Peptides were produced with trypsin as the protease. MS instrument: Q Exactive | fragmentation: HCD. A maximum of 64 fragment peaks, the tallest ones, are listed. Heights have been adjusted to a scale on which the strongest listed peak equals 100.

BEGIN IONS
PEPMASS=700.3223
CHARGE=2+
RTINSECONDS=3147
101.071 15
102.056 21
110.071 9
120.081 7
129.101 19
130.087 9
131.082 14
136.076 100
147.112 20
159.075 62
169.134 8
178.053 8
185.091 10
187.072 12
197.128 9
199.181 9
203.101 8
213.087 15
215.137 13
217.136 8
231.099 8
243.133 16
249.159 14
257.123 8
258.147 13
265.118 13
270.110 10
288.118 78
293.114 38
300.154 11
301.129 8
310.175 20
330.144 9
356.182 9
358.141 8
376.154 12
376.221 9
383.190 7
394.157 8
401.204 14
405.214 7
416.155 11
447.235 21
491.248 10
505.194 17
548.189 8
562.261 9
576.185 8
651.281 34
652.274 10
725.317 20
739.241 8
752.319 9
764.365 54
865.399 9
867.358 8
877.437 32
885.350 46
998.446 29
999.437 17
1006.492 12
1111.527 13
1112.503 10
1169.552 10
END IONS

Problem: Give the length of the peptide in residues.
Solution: It contains 11 residues.

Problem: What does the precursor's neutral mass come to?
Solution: Using (m/z − 1.00728) × 2, the mass is 1398.630 Da.

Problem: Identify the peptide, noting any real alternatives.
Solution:
1. ETYEIIC(+57.02)DQTK (85%)

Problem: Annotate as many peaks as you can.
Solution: y1 (147.112) | y3 (376.221) | y4 (491.248) | y5 (651.281) | y6 (764.365) | y8 (1006.492) | y9 (1169.552) | b2 (231.099) | y1-H2O (129.101) | y1-NH3 (130.087) | b2-H2O (213.087) | b3-H2O (376.154) | b4-H2O (505.194) | a1 (102.056) | a2 (203.101) | immonium Q (101.071) | immonium Y (136.076)

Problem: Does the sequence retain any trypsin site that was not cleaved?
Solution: Zero missed sites.